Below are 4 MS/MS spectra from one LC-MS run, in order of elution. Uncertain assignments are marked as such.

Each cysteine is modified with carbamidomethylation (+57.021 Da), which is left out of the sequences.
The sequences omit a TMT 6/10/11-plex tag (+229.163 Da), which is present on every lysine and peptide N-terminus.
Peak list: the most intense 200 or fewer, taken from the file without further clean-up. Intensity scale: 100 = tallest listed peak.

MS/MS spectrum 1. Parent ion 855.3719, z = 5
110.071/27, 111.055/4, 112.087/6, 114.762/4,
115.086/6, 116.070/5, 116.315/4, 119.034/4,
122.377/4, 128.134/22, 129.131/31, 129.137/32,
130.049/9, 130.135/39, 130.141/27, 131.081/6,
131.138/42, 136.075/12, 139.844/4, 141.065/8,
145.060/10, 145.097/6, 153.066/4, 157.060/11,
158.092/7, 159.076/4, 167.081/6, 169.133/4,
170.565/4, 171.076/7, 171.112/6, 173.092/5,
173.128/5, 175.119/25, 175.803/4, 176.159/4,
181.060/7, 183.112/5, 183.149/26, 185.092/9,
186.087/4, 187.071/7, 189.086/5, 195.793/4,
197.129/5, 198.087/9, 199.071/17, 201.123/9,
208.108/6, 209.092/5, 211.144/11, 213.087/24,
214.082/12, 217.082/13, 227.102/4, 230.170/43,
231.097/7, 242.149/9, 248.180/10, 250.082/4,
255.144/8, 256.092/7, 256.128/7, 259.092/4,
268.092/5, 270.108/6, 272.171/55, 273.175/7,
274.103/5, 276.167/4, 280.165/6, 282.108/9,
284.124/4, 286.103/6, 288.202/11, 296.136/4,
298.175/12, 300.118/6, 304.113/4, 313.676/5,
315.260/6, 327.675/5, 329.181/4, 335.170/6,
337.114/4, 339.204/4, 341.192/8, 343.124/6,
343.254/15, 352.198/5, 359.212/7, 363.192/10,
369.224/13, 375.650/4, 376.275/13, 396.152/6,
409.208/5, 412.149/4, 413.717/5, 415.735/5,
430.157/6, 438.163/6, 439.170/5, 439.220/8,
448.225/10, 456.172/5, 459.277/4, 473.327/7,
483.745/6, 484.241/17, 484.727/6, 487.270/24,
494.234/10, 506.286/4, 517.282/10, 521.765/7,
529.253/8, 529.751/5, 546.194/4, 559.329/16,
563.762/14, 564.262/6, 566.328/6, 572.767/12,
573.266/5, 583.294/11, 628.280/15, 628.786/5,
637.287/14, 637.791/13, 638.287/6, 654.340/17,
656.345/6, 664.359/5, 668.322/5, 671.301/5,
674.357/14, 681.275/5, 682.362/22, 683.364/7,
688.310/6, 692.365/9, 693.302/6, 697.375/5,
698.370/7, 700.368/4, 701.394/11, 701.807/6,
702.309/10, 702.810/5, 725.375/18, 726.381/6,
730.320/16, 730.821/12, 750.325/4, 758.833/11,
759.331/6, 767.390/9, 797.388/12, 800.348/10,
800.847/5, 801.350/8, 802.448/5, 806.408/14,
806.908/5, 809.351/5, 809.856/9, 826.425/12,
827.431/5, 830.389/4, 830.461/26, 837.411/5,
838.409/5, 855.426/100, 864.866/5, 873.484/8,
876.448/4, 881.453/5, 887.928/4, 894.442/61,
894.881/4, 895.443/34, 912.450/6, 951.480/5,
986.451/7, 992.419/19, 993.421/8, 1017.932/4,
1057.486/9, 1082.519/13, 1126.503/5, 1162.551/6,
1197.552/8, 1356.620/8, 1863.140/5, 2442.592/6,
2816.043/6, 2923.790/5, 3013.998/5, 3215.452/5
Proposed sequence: EGTHATCASEEGGTESSESGSSLQPLSADSTPDVNQS(+79.97)PR picked at isotope +1 (99%)
Peak labels: imm H = 110.07 | imm R-NH3 = 112.09 | reporter ion = 128.13 | reporter ion = 129.13 | reporter ion = 129.14 | reporter ion = 130.14 | reporter ion = 130.14 | int. GT-CO = 131.08 | reporter ion = 131.14 | int. GT-H2O = 141.07 | int. SG = 145.06 | int. AT-CO = 145.10 | y1-NH3 = 158.09 | int. GT = 159.08 | int. ST-H2O = 171.08 | int. AT = 173.09 | int. SL-CO = 173.13 | y1 = 175.12 | int. SL-H2O = 183.11 | int. PL-CO = 183.15 | int. PD-CO = 185.09 | int. EG = 187.07 | int. ST = 189.09 | int. SE-H2O = 199.07 | int. SL = 201.12 | int. PL = 211.14 | int. PD = 213.09 | int. SE = 217.08 | cleaved tag = 230.17 | int. TE = 231.10 | int. LQ = 242.15 | y2-NH3 = 255.14 | int. ESG-H2O = 256.09 | int. EE = 259.09 | y2 = 272.17 | y2 iso1 = 273.18 | int. ESG = 274.10 | int. PLS-H2O = 280.17 | int. ESS-H2O = 286.10 | int. GTH = 296.14 | int. PLS = 298.18 | int. ESS = 304.11 | b4^2 = 327.68 | int. SLQ = 329.18 | int. LQP = 339.20 | y3-H3PO4 = 341.19 | b1 = 359.21 | b5^2 = 363.19 | b6^2 = 413.72 | int. PLSAD = 484.24 | b7-H2O^2 = 484.73 | b3 = 517.28 | b8^2 = 529.25 | b8^2 iso1 = 529.75 | b9-H2O^2 = 563.76 | b9-H2O^2 iso1 = 564.26 | b9^2 = 572.77 | b9^2 iso1 = 573.27 | y5-H3PO4 = 583.29 | b10-H2O^2 = 628.28 | b10-H2O^2 iso1 = 628.79 | b10^2 = 637.29 | b10^2 iso1 = 637.79 | b10^2 iso2 = 638.29 | b4 = 654.34 | y5 = 681.28 | y6-H3PO4 = 682.36 | y6-H3PO4 iso1 = 683.36 | b11^2 = 701.81 | b11^2 iso1 = 702.31 | b11^2 iso2 = 702.81 | b5 = 725.38 | b5 iso1 = 726.38 | b12^2 = 730.32 | b12^2 iso1 = 730.82 | b13^2 = 758.83 | b13^2 iso1 = 759.33 | y7-H3PO4 = 797.39 | b14-H2O^2 = 800.35 | b14-H2O^2 iso1 = 800.85 | b14-H2O^2 iso2 = 801.35 | b14^2 = 809.35 | b14^2 iso1 = 809.86 | b6 = 826.43 | b6 iso1 = 827.43 | b15-H2O^2 = 864.87 | y8-H3PO4 = 894.44 | y8-H3PO4 iso1 = 895.44 | b7 = 986.45 | y8 = 992.42 | y8 iso1 = 993.42 | b8 = 1057.49 | y10-H3PO4 = 1082.52 | y11-H3PO4 = 1197.55

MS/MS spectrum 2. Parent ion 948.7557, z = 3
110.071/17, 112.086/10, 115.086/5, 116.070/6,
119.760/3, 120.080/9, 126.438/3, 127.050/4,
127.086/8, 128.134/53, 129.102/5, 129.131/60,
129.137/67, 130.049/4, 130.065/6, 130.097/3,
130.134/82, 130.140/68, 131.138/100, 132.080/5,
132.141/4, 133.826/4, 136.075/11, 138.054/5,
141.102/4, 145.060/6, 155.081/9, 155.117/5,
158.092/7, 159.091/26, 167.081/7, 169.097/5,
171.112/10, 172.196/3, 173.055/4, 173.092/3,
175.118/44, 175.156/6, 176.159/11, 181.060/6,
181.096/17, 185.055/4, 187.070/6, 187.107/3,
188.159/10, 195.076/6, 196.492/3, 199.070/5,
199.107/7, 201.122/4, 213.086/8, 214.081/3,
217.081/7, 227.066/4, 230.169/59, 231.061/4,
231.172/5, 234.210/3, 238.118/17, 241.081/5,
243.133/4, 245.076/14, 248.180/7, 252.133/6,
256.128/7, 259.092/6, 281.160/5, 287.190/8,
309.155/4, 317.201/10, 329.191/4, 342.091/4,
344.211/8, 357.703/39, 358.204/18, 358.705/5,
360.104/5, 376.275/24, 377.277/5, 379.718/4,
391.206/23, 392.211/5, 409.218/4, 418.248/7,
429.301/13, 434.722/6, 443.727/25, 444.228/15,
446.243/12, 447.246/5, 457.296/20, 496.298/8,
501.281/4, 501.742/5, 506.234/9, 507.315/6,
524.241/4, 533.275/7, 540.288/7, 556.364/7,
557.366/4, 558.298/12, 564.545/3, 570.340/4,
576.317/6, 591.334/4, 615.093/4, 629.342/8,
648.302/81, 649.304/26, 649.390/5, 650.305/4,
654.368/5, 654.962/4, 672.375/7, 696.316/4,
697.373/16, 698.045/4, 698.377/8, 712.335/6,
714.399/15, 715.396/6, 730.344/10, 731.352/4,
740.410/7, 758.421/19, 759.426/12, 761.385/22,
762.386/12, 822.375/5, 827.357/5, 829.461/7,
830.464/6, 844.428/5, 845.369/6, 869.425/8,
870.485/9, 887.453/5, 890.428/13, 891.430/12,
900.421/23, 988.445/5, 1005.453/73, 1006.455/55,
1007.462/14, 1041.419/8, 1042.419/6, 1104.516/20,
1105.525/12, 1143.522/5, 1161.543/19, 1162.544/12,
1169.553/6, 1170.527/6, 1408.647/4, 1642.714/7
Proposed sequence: SESDLEDVGPTAEWNGDGS(+79.97)GSLRR picked at isotope +1 (55%); SESDLEDVGPTAEWNGDGSGS(+79.97)LRR picked at isotope +1 (40%)
These differ only in where the modification sits.
Peak labels (top candidate): imm R-NH3 = 112.09 | reporter ion = 128.13 | reporter ion = 129.13 | reporter ion = 129.14 | reporter ion = 130.13 | reporter ion = 130.14 | reporter ion = 131.14 | reporter ion iso1 = 132.14 | y1-NH3 = 158.09 | imm W = 159.09 | y1 = 175.12 | cleaved tag = 230.17 | cleaved tag iso1 = 231.17 | int. GPT-H2O = 238.12 | int. GPT = 256.13 | b1 = 317.20 | y6-H3PO4^2 = 329.19 | y7-H3PO4^2 = 357.70 | y7-H3PO4^2 iso1 = 358.20 | y7-H3PO4^2 iso2 = 358.71 | a2 = 418.25 | y9-H3PO4^2 = 443.73 | y9-H3PO4^2 iso1 = 444.23 | b2 = 446.24 | b2 iso1 = 447.25 | b3 = 533.28 | y5-H2O = 570.34 | b4 = 648.30 | b4 iso1 = 649.30 | b4 iso2 = 650.31 | y7-H3PO4 = 714.40 | y7-H3PO4 iso1 = 715.40 | b5 = 761.39 | b5 iso1 = 762.39 | b6 = 890.43 | b6 iso1 = 891.43 | b7 = 1005.45 | b7 iso1 = 1006.46 | b7 iso2 = 1007.46 | b8 = 1104.52 | b8 iso1 = 1105.53 | b9 = 1161.54 | b9 iso1 = 1162.54

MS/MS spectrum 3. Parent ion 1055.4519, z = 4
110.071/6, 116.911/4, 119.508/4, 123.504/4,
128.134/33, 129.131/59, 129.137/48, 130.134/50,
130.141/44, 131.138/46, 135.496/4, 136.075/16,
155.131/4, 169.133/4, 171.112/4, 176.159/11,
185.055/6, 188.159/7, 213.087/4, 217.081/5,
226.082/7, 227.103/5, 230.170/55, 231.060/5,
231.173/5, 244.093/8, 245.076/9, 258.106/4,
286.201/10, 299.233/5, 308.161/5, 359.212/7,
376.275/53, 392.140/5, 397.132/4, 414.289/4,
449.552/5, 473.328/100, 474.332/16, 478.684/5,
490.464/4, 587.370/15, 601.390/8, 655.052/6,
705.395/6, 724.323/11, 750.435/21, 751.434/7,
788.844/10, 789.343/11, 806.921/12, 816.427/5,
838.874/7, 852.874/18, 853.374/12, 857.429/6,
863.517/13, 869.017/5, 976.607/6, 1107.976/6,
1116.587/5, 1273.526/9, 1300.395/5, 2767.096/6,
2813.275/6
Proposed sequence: TGEEREEEEEEQISES(+79.97)ES(+79.97)EDEENEIIYNPK picked at isotope +1 (35%); TGEEREEEEEEQIS(+79.97)ES(+79.97)ESEDEENEIIYNPK picked at isotope +1 (25%); TGEEREEEEEEQIS(+79.97)ESES(+79.97)EDEENEIIYNPK picked at isotope +1 (25%); something else (15%)
These differ only in where the modification sits.
Peak labels (top candidate): reporter ion = 128.13 | reporter ion = 129.13 | reporter ion = 129.14 | reporter ion = 130.13 | reporter ion = 130.14 | reporter ion = 131.14 | imm Y = 136.08 | int. SE = 217.08 | int. EN-H2O = 226.08 | cleaved tag = 230.17 | cleaved tag iso1 = 231.17 | int. EN = 244.09 | int. ED = 245.08 | int. EQ = 258.11 | y1 = 376.28 | y2 = 473.33 | y2 iso1 = 474.33 | y3 = 587.37 | b10^2 = 724.32 | y4 = 750.44 | y4 iso1 = 751.43 | b11^2 = 788.84 | b11^2 iso1 = 789.34 | b12^2 = 852.87 | b12^2 iso1 = 853.37 | y5 = 863.52 | y6 = 976.61

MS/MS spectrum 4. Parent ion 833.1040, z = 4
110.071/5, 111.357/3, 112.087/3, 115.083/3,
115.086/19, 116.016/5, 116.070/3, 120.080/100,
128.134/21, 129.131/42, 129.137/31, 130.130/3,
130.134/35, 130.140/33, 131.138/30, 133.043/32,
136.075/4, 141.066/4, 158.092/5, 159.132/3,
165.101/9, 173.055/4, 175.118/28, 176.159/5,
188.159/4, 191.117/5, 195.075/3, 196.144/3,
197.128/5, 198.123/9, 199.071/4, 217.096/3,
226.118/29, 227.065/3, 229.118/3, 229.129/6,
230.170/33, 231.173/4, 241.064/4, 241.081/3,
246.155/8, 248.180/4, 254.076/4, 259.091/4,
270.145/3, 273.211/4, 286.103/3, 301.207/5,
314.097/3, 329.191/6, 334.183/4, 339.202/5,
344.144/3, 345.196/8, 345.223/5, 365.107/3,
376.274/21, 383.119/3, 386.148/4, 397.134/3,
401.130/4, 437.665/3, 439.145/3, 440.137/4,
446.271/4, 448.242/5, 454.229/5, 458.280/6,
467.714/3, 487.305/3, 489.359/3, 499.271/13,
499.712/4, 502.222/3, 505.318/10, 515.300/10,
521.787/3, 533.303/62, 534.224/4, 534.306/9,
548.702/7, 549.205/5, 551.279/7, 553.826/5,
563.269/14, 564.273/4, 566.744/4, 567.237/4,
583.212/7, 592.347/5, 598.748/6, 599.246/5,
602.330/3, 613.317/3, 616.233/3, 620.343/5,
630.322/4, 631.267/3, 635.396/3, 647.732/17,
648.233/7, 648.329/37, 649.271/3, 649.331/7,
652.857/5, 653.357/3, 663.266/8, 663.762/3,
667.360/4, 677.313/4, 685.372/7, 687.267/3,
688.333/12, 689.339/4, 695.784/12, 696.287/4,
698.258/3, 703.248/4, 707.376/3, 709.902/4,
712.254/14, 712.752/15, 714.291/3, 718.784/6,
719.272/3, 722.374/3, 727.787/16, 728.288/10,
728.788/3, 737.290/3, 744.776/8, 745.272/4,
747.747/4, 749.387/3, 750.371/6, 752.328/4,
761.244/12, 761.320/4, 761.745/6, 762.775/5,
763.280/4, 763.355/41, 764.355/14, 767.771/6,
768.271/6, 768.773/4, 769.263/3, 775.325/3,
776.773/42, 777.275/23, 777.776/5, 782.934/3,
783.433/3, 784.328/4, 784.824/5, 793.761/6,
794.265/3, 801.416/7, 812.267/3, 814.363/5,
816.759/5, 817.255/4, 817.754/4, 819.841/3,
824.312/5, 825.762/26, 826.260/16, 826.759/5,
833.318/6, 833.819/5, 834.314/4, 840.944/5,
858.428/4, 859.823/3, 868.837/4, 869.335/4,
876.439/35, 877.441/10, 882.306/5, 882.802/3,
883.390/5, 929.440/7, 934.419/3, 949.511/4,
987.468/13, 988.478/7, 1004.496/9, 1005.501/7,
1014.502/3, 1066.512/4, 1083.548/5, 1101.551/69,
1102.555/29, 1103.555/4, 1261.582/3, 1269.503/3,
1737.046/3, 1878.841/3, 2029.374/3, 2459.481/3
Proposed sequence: DLGS(+79.97)TEDGDGT(+79.97)DDFLT(+79.97)DKEDEK (55%); DLGST(+79.97)EDGDGT(+79.97)DDFLT(+79.97)DKEDEK (30%); something else (15%)
These differ only in where the modification sits.
Peak labels (top candidate): imm F = 120.08 | reporter ion = 128.13 | reporter ion = 129.13 | reporter ion = 129.14 | reporter ion = 130.13 | reporter ion = 130.13 | reporter ion = 130.14 | reporter ion = 131.14 | cleaved tag = 230.17 | cleaved tag iso1 = 231.17 | b1 = 345.20 | y1 = 376.27 | b2 = 458.28 | a3 = 487.31 | y2 = 505.32 | b3 = 515.30 | y5^2 = 553.83 | y3-H2O = 602.33 | y3 = 620.34 | y7-H3PO4^2 = 652.86 | y7-H3PO4^2 iso1 = 653.36 | b5-H3PO4 = 685.37 | y20^4 = 718.78 | y4 = 749.39 | y9-H3PO4^2 = 782.93 | y9-H3PO4^2 iso1 = 783.43 | b7-H3PO4 = 929.44

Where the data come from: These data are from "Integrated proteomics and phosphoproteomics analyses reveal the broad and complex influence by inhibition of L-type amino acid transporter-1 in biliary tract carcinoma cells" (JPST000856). Sample source (organism): Homo sapiens. Sample conditions: strain: KKU-100; material: biliary tract cancer cells; extract: IMAC phosphopeptide enrichment. Protease for the digest: trypsin. Instrument of acquisition: Q Exactive.